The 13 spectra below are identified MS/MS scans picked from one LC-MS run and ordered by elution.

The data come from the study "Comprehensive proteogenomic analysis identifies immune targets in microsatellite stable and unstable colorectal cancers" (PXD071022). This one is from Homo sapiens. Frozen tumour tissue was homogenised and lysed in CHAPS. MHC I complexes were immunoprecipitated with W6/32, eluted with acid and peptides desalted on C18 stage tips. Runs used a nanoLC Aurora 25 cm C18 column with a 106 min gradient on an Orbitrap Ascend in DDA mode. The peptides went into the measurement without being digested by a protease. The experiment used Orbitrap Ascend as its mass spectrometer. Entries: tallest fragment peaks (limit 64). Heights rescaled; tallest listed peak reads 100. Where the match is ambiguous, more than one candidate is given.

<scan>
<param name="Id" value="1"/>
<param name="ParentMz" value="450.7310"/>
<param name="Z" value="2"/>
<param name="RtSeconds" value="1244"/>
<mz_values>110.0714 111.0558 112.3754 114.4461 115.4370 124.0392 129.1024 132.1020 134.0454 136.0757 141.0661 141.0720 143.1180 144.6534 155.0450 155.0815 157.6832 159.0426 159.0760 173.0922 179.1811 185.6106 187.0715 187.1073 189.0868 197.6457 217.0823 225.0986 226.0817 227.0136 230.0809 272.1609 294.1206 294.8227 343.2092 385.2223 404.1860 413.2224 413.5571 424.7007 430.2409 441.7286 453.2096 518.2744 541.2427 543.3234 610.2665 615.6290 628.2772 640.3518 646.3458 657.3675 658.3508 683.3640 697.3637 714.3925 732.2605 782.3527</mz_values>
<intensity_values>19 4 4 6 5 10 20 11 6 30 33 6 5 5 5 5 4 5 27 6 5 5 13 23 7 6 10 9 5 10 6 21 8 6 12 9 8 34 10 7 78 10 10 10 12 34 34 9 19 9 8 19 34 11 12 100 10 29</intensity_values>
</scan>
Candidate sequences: {"GEGNLSRPA": 0.99}
PTMs: none
Matched intensity: 39%
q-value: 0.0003
From protein: L-amino-acid oxidase (IL4I1, Q96RQ9)
Position in protein: 217-225
Assignments:
159.0760  a2
187.0715  b2
187.1073  y2
226.0817  b3-H2O
343.2092  y3
430.2409  y4
441.7286  precursor-H2O 2+
453.2096  b5-H2O
543.3234  y5
657.3675  y6
697.3637  y7-NH3
714.3925  y7

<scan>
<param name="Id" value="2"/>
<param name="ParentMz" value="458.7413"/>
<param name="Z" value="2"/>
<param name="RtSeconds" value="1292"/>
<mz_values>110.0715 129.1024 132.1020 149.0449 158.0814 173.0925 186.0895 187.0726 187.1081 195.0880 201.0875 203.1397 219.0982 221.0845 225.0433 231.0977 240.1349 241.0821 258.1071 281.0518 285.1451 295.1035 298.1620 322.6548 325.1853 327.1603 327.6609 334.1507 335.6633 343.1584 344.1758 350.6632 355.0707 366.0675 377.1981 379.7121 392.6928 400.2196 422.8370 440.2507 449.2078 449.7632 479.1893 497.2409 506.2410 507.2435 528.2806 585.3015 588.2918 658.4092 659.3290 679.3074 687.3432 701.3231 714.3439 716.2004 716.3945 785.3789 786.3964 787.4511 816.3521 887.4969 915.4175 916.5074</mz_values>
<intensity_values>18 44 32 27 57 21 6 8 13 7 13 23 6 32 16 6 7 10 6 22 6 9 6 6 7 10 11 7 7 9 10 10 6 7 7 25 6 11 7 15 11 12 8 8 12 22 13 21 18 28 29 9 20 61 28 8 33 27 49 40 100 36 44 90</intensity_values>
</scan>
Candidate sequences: {"AEKAQEGAL": 0.98}
PTMs: none
Matched intensity: 16%
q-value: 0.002
From protein: CDK5 regulatory subunit-associated protein 2 (CDK5RAP2, Q96SN8)
Position in protein: 1627-1635
Assignments:
132.1020  y1
173.0925  a2
201.0875  b2
203.1397  y2
400.2196  b4
528.2806  b5
714.3439  b7
716.3945  y7
785.3789  b8

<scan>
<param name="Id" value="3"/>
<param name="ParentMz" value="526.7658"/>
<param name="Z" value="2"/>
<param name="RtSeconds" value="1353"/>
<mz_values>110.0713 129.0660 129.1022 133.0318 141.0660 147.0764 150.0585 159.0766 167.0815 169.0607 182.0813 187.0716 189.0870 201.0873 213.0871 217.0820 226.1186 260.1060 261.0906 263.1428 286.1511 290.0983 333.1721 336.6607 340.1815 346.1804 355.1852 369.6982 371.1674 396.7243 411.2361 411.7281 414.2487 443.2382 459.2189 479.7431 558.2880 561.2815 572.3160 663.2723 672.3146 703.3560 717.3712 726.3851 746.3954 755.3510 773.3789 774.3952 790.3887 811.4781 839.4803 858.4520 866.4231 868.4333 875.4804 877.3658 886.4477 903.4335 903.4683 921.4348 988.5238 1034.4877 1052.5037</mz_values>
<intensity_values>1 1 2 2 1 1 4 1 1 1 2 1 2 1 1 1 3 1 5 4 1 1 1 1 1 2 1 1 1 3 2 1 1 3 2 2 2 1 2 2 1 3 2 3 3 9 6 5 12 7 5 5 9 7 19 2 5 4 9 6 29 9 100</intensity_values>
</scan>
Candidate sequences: {"REKM[Oxidation]TQIM": 0.90}
PTMs: oxidation on M4
Matched intensity: 21%
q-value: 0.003
Assignments:
150.0585  y1
263.1428  y2
286.1511  b2
414.2487  b3
443.2382  b7-H2O 2+
561.2815  b4
726.3851  b6-CH4SO
790.3887  b6
839.4803  b7-CH4SO
875.4804  a7
886.4477  b7-NH3
903.4683  b7
Probable second peptide in the scan: GETRKMAEM (2+, m/z 526.75): b2 187.0716, b5 572.3160, b6 703.3560, b7 774.3952, y7 866.4231, b8 903.4335

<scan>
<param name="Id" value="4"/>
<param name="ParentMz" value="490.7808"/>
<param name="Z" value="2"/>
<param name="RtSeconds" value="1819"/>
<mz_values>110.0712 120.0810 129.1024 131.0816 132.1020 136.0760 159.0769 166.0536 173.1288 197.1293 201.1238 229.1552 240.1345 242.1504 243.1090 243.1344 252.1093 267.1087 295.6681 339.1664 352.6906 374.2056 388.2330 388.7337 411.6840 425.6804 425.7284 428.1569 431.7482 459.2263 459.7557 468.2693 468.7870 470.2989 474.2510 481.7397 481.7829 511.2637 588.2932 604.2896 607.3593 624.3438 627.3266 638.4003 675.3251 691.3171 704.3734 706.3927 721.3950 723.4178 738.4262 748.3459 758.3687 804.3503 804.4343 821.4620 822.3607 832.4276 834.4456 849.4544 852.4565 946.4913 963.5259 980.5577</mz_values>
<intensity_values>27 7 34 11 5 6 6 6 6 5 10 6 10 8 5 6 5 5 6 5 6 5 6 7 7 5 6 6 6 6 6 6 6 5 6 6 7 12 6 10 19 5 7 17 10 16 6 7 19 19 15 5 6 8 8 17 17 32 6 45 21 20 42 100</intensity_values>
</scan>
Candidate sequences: {"KEVLHNQL": 0.99}
PTMs: none
Matched intensity: 51%
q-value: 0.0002
From protein: Golgin subfamily A member 2 (GOLGA2, Q08379)
Position in protein: 633-640
Assignments:
110.0712  H immonium
132.1020  y1
240.1345  b2-H2O
242.1504  y2-H2O
243.1344  y2-NH3
295.6681  b5-NH3 2+
352.6906  b6-NH3 2+
374.2056  y3
470.2989  b4
481.7829  precursor-H2O 2+
511.2637  y4
607.3593  b5
624.3438  y5
704.3734  b6-NH3
706.3927  y6-NH3
721.3950  b6
723.4178  y6
821.4620  a7
832.4276  b7-NH3
834.4456  y7-H2O
849.4544  b7
852.4565  y7
980.5577  precursor

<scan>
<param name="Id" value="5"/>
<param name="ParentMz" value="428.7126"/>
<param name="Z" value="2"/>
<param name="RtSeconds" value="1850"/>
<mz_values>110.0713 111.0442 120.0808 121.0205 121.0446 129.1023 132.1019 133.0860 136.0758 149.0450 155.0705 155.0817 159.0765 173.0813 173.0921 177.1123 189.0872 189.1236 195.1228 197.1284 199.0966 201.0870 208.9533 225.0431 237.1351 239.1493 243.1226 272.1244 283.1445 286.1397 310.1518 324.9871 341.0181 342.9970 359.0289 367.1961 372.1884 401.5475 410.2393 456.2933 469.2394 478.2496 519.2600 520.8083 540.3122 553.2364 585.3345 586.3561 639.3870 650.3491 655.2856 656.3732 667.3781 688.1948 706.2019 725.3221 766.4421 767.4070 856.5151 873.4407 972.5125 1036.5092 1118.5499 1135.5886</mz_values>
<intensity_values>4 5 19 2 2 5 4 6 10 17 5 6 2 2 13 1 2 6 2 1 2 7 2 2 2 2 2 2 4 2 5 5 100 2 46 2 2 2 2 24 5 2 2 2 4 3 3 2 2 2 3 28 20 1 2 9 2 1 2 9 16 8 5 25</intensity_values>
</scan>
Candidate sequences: {"TAHVGSGDL": 0.90}
PTMs: none
Matched intensity: 9%
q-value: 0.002
From protein: CDC42 small effector protein 2 (CDC42SE2, Q9NRR3)
Position in protein: 38-46
Assignments:
110.0713  H immonium
132.1019  y1
155.0817  b2-H2O
173.0921  b2
286.1397  y3-H2O
310.1518  b3
725.3221  b8

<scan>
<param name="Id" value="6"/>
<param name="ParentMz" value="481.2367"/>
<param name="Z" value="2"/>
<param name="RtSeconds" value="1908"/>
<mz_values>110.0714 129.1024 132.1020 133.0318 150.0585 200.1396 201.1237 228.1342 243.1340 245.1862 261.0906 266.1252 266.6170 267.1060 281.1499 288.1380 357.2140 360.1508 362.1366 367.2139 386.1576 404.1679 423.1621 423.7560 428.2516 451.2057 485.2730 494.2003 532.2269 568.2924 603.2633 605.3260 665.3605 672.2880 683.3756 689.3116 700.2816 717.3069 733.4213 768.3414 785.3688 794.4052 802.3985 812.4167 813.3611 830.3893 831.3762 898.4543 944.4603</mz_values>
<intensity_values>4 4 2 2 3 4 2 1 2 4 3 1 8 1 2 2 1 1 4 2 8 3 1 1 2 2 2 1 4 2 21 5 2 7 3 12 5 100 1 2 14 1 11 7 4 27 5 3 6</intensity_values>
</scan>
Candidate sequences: {"KEVAGPTEM": 0.90}
PTMs: none
Matched intensity: 9%
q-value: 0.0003
From protein: Utrophin (UTRN, P46939)
Position in protein: 2977-2985
Assignments:
150.0585  y1
261.0906  y2-H2O
357.2140  b3
362.1366  y3-H2O
428.2516  b4
485.2730  b5
665.3605  b7-H2O
683.3756  b7
794.4052  b8-H2O
812.4167  b8

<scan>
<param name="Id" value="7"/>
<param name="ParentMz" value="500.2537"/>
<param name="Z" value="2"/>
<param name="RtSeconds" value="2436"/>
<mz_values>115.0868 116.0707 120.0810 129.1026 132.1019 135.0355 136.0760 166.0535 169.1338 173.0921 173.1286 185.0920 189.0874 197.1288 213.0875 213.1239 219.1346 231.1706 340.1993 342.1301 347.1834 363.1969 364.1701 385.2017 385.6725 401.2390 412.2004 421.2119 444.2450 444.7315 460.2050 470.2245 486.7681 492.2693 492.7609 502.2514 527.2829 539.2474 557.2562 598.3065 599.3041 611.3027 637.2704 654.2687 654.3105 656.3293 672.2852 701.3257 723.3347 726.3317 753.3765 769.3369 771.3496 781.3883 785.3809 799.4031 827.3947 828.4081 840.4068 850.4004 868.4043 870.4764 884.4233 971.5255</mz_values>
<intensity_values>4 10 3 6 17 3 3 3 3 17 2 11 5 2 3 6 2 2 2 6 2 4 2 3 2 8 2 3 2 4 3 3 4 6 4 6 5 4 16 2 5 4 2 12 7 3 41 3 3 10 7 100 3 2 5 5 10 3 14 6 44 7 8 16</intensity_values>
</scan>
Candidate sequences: {"DPEKSDPVI": 0.99}
PTMs: none
Matched intensity: 57%
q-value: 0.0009
From protein: Box C/D snoRNA protein 1 (ZNHIT6, Q9NWK9)
Position in protein: 379-387
Assignments:
132.1019  y1
169.1338  internal PV-CO
185.0920  a2
197.1288  internal PV
213.0875  b2
231.1706  y2
342.1301  b3
460.2050  internal EKSD
470.2245  b4
539.2474  b5-H2O
557.2562  b5
654.2687  b6-H2O
654.3105  internal PEKSDP
672.2852  b6
769.3369  b7
840.4068  a8
850.4004  b8-H2O
868.4043  b8

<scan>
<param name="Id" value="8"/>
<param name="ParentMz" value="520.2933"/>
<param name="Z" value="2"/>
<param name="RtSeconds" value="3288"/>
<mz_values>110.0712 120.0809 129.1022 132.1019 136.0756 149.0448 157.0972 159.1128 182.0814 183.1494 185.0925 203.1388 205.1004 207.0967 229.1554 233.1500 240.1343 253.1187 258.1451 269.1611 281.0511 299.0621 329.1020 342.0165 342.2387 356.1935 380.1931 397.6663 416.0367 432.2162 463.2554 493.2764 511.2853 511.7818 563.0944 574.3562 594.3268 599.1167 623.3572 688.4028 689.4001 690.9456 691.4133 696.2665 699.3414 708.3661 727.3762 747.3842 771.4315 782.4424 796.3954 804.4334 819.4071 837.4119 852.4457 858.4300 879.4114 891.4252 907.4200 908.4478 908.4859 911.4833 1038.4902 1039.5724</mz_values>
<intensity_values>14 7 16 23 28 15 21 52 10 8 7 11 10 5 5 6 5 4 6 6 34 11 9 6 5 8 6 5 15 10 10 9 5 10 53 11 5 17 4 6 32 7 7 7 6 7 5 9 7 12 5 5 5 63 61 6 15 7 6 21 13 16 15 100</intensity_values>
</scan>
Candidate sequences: {"KELEAISHL": 0.90}
PTMs: none
Matched intensity: 13%
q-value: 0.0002
From protein: Ras and Rab interactor 1 (RIN1, Q13671)
Position in protein: 172-180
Assignments:
110.0712  H immonium
132.1019  y1
240.1343  b2-H2O
258.1451  b2
269.1611  y2
356.1935  y3
511.2853  precursor-H2O 2+
511.7818  precursor-NH3 2+
771.4315  b7
782.4424  y7
908.4859  b8
911.4833  y8

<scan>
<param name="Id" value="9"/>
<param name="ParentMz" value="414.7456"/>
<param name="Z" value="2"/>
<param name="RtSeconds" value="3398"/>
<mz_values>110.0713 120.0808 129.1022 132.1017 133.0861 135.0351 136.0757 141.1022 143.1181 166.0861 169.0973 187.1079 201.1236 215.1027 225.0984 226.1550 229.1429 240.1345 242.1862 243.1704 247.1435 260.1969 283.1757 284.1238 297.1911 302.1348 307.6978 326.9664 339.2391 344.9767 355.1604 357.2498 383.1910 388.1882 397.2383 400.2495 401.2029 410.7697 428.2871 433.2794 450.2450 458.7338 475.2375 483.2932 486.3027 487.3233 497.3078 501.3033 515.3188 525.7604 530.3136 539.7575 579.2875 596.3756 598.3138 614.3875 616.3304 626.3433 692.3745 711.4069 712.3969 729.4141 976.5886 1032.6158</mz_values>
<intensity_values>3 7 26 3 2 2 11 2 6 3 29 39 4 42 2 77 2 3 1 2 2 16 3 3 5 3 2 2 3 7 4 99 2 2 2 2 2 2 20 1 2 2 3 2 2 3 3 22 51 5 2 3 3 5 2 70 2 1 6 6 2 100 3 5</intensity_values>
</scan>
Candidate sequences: {"VDVSAPKL": 0.99}
PTMs: none
Matched intensity: 78%
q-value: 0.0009
From protein: Neuroblast differentiation-associated protein AHNAK (AHNAK, Q09666)
Position in protein: 2330-2337
Assignments:
132.1017  y1
141.1022  internal AP-CO
169.0973  internal AP
187.1079  a2
215.1027  b2
226.1550  internal PK
242.1862  y2-H2O
243.1704  y2-NH3
260.1969  y2
284.1238  internal DVS-H2O
297.1911  internal APK
302.1348  internal DVS
307.6978  y6 2+
339.2391  y3-H2O
357.2498  y3
383.1910  b4-H2O
401.2029  b4
428.2871  y4
497.3078  y5-H2O
515.3188  y5
596.3756  y6-H2O
614.3875  y6
711.4069  y7-H2O
729.4141  y7

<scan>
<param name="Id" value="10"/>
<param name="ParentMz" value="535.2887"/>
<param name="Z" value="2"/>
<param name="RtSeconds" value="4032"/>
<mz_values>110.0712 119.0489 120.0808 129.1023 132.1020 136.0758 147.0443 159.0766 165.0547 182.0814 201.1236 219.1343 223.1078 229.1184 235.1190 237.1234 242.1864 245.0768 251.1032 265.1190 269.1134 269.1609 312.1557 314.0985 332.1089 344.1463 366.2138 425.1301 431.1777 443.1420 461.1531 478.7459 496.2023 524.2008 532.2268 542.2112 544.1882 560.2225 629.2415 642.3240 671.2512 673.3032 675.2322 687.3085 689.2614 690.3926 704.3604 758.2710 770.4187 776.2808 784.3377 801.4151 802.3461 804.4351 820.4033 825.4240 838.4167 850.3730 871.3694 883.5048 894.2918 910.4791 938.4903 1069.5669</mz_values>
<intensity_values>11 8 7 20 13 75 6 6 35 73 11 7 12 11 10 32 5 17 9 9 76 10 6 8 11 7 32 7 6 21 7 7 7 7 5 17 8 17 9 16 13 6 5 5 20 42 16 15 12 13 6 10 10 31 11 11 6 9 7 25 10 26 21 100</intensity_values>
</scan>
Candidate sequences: {"GELKFEPHI": 0.99}
PTMs: none
Matched intensity: 24%
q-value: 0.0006
From protein: Nucleobindin-2 (NUCB2, P80303)
Position in protein: 412-420
Assignments:
110.0712  H immonium
120.0808  F immonium
132.1020  y1
159.0766  a2
269.1609  y2
366.2138  y3
642.3240  y5
704.3604  b6
770.4187  y6
801.4151  b7
883.5048  y7
1069.5669  precursor
Probable second peptide in the scan: ESDEVELSY (2+, m/z 535.73): y1 182.0814, y2 269.1134, b3 332.1089, b4 461.1531, b5 560.2225, b6 689.2614, b7 802.3461

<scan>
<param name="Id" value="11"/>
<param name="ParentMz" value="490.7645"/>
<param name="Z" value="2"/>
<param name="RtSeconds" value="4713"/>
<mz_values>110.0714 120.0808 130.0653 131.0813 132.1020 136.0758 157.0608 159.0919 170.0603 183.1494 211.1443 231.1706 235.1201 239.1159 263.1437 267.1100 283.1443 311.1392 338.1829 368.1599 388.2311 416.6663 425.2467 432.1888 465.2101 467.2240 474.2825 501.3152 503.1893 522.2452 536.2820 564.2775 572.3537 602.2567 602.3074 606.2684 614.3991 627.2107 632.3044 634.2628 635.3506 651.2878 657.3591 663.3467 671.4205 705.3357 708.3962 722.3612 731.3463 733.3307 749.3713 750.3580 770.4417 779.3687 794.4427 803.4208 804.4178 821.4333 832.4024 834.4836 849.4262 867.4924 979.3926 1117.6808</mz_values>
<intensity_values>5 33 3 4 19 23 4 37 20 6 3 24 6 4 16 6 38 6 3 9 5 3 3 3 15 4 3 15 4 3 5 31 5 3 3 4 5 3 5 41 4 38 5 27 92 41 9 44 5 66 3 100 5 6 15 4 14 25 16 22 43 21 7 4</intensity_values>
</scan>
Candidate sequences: {"WPTHEVVL": 0.99}
PTMs: none
Matched intensity: 42%
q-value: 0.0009
From protein: Bromodomain adjacent to zinc finger domain protein 2A (BAZ2A, Q9UIF9)
Position in protein: 1607-1614
Assignments:
110.0714  H immonium
132.1020  y1
159.0919  W immonium
231.1706  y2
368.1599  internal THE
465.2101  internal PTHE
467.2240  internal THEV
522.2452  b4
564.2775  internal PTHEV
651.2878  b5
663.3467  internal PTHEVV
722.3612  a6
750.3580  b6
794.4427  y7
821.4333  a7
849.4262  b7

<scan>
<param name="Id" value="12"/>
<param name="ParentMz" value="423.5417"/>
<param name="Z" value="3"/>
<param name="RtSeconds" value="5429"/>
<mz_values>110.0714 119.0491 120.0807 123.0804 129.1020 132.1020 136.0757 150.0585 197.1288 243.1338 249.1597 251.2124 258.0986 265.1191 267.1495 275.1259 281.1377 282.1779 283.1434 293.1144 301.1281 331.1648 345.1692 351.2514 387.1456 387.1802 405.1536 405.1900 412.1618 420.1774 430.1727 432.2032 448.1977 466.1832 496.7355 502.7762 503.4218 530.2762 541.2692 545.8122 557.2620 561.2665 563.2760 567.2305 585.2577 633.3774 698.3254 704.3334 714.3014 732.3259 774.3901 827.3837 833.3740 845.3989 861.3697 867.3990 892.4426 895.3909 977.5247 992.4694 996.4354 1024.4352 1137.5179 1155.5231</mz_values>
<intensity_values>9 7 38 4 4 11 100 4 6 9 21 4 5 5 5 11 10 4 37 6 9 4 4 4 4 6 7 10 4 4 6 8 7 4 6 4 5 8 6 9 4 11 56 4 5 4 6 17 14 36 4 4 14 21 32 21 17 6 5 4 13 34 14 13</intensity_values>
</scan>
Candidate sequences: {"IYFFHHYEL": 0.99}
PTMs: none
Matched intensity: 39%
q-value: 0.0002
From protein: Membralin (TMEM259, Q4ZIN3)
Position in protein: 443-451
Assignments:
110.0714  H immonium
120.0807  F immonium
132.1020  y1
136.0757  Y immonium
243.1338  y2-H2O
249.1597  a2
281.1377  y4 2+
412.1618  internal HYE-H2O
430.1727  internal HYE
432.2032  internal FFH
496.7355  y7 2+
561.2665  y4
567.2305  internal HHYE
585.2577  internal FHHY
698.3254  y5
845.3989  b6
992.4694  y7
1137.5179  b8
1155.5231  y8

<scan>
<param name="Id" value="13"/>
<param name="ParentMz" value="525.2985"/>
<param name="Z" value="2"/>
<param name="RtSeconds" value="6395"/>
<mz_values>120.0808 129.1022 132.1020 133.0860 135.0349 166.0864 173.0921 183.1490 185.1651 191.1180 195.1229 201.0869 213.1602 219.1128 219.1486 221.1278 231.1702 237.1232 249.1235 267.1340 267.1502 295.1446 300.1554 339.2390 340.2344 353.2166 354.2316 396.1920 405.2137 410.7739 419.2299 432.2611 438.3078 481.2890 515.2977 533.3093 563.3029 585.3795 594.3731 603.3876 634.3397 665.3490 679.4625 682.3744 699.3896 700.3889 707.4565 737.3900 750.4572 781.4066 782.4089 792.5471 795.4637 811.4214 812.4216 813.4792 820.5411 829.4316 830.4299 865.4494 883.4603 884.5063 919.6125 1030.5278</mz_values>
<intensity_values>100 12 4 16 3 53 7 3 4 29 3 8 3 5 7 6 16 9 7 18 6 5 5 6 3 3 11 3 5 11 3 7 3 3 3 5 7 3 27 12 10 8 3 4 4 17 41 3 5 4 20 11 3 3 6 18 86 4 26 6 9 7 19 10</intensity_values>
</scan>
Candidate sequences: {"KETIDLLAF": 0.90}
PTMs: none
Matched intensity: 28%
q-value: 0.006
From protein: Splicing regulator SDE2 (SDE2, Q6IQ49)
Position in protein: 382-390
Assignments:
120.0808  F immonium
166.0864  y1
219.1128  y2-H2O
237.1232  y2
682.3744  b6-H2O
700.3889  b6
795.4637  b7-H2O
813.4792  b7
884.5063  b8